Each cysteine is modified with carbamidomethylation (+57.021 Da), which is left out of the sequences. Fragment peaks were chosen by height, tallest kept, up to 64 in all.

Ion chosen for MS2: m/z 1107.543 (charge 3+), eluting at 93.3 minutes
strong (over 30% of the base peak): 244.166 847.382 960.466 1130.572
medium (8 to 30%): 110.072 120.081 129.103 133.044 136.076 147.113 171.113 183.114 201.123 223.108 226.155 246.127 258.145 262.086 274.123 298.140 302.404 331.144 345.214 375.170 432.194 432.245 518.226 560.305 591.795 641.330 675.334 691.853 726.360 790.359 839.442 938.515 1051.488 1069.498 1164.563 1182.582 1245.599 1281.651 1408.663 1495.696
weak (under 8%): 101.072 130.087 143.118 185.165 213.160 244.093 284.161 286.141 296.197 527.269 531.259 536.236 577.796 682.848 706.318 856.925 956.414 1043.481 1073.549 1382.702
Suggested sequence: EVDPAGHSYILVTCLGLSYDGLLGDDQSTPK
P(correct): 0.99
Competing matches: nothing close
PTMs: only the fixed ones | Protein: Melanoma-associated antigen 8 (MAGEA8, P43361) | Protein positions: 171-201 | Order not fixed by the main ion series: E1-H7, S8-Y9, C14-G16
What each peak is:
| m/z | ion |
|---|---|
| 147.113 | y1 |
| 244.166 | y2 |
| 345.214 | y3 |
| 432.245 | y4 |
| 560.305 | y5 |
| 675.334 | y6 |
| 790.359 | y7 |
| 847.382 | y8 |
| 960.466 | y9 |
| 1073.549 | y10 |
| 1130.572 | y11 |
| 1245.599 | y12 |
| 1408.663 | y13 |
| 1495.696 | y14 |
| 706.318 | b7 |
| 956.414 | b9 |
| 1069.498 | b10 |
| 1182.582 | b11 |
| 591.795 | b11++ |
| 1281.651 | b12 |
| 641.330 | b12++ |
| 1382.702 | b13 |
| 691.853 | b13++ |
| 856.925 | b16++ |
| 129.103 | y1-H2O |
| 130.087 | y1-NH3 |
| 226.155 | y2-H2O |
| 1051.488 | b10-H2O |
| 1164.563 | b11-H2O |
| 682.848 | b13-H2O++ |
| 201.123 | a2 |
| 143.118 | int(LG-CO) |
| 171.113 | int(LG) |
| 185.165 | int(LV-CO) |
| 213.160 | int(LV) |
| 244.093 | int(DQ) |
| 246.127 | int(CL-CO) |
| 258.145 | int(GLS) |
| 262.086 | int(TC) |
| 274.123 | int(CL) |
| 286.141 | int(DGL) |
| 331.144 | int(CLG) |
| 375.170 | int(TCL) |
| 432.194 | int(TCLG) |
| 101.072 | imm. Q |
| 110.072 | imm. H |
| 133.044 | imm. C(cam) |
| 136.076 | imm. Y |

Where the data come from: The sample was prepared from Homo sapiens. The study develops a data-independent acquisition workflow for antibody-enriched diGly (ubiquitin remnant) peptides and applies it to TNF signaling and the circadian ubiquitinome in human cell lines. Sample conditions: strain: U2OS; material: cells; treatment: MG132 (proteasome inhibitor); dose: 10 µM; time: 4 h; medium: DMEM with 10% fetal bovine serum; extract: diGly (K-ε-GG) antibody enrichment; fraction: pool P1. Protease for the digest: trypsin. Spectra were recorded on Q Exactive using HCD fragmentation.